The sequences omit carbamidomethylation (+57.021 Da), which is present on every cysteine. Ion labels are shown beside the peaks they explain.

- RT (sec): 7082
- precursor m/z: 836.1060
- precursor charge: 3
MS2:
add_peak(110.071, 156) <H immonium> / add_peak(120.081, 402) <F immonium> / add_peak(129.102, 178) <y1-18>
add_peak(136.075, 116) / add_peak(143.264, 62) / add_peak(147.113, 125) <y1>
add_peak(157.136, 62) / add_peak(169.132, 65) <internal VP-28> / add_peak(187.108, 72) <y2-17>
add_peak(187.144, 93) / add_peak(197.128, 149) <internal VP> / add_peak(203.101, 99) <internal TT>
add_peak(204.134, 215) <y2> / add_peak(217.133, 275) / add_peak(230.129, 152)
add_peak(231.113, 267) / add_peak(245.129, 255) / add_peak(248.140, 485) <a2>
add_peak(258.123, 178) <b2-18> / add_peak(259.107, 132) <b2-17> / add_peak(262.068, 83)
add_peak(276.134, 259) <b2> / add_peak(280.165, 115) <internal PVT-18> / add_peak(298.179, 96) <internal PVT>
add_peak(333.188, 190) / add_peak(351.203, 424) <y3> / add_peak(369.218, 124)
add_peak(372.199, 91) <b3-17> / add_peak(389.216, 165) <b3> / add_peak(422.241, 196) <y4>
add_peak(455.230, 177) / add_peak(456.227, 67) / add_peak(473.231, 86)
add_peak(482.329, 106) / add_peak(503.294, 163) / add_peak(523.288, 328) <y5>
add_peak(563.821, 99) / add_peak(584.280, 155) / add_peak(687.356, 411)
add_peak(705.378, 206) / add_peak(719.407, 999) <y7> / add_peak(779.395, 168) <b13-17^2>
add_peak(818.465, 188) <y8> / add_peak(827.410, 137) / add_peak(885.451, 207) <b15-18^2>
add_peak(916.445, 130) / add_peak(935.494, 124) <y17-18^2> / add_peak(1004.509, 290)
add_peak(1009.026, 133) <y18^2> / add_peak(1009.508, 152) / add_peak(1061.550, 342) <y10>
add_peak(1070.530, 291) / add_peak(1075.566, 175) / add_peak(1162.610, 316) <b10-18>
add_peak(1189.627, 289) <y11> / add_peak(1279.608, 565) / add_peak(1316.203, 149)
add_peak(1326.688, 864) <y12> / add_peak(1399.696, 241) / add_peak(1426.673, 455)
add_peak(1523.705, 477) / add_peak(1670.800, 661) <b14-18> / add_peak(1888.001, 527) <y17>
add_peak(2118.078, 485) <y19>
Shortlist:
* QFITEVTTFLHQENVPVTAFGK (secure)
Mods: none | Calculated monoisotopic mass: 2505.2904 Da | Error: +2.3 ppm | Intensity explained: 60% | Bond coverage: 14 of 21 | Neutral mass: 2505.296 Da | Residues whose order the peaks leave open: Q1-F2, V6-L10, E13-N14, P16-V17

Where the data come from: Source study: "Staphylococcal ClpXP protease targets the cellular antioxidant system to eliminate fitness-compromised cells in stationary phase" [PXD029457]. Organism of origin: Staphylococcus aureus. Digestion protease: trypsin. Instrument = Orbitrap Fusion Lumos.